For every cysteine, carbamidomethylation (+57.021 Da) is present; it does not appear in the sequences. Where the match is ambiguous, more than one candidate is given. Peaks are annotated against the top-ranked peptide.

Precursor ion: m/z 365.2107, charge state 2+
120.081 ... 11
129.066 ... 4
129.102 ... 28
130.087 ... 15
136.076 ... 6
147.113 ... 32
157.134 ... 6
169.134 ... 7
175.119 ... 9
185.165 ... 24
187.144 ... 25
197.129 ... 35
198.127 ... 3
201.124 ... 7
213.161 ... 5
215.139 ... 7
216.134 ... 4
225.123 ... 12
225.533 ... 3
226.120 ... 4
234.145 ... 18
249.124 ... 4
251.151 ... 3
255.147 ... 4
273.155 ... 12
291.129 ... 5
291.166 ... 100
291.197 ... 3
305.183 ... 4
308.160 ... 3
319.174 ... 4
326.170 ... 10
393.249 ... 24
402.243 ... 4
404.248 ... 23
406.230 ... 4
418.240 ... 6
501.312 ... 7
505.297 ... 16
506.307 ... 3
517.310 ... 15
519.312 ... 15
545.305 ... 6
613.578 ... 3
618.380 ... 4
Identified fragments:
ion	m/z
y(1)	147.113
y(4)	404.248
y(5)	505.297
y(6)	618.380
b(2)	225.123
b(3)	326.170
y(1)-H2O	129.102
y(1)-NH3	130.087
y(2)-NH3	201.124
b(3)-H2O	308.160
a(2)	197.129
Match: [Gln->pyro-Glu]-QITSVAK, 95%
Calculated monoisotopic mass: 728.4069 Da
Share of listed intensity explained: 34%
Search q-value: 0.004
Protein: Endogenous retrovirus group FC1 Env polyprotein (ERVFC1, P60507)
Protein positions: 440-446
Protein's organism: Homo sapiens

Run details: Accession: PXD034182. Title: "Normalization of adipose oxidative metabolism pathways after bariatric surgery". The biological source of the sample is Homo sapiens. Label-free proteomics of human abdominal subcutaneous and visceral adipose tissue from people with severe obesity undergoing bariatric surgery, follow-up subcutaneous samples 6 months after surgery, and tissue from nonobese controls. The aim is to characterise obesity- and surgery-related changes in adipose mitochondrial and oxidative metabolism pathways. Sample details: material: subcutaneous abdominal adipose tissue; clinical group: morbid obesity; time: baseline (at surgery). Digestion: trypsin. The peptide ions were fragmented by HCD; the mass spectrometer was Q Exactive HF.